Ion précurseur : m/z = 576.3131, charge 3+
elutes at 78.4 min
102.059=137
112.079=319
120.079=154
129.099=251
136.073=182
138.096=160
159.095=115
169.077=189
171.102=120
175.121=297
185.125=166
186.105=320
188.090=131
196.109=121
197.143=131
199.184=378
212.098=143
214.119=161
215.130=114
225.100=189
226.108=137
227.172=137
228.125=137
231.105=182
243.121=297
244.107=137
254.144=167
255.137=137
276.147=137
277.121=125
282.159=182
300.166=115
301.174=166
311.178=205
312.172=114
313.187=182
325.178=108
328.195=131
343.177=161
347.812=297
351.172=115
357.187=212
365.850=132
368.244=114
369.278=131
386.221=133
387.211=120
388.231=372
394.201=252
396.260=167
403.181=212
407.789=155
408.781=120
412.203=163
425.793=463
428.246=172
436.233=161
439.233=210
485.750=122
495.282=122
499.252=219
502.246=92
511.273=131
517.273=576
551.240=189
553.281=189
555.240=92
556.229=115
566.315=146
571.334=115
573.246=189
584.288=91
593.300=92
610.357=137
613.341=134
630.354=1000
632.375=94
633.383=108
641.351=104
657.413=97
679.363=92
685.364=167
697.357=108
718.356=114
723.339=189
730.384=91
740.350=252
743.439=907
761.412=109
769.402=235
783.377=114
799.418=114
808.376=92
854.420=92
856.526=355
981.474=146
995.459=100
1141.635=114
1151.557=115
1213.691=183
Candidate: ANGLTEGDILLLENVR
Estimated probability: 90%
Molecular formula: C74H127N21O26; Monoisotopic mass: 1725.9261 Da; Precursor error: -5.0 ppm; Bond coverage: 7 of 15; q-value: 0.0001; From protein: Phosphoglycerate kinase (pgk, Q01655); Neutral mass: 1725.917 Da
Fragment assignments:
ion	m/z
y5	630.354
y6	743.439
y4	517.273
y3	388.231
y7	856.526
y3-NH3^2	186.105
y1	175.121
b5-H2O	439.233
b3-H2O	225.100
y5-NH3	613.341
y10^2	571.334
y10	1141.635

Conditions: The sample under study is from Corynebacterium glutamicum ATCC 13032. The sample: strain: ATCC 13032; genotype: wild type; material: cells; medium: glucose minimal medium; time: late exponential phase; treatment: regular iron; dose: 36 µM iron. Digestion: trypsin. For these measurements the instrument was TripleTOF 6600.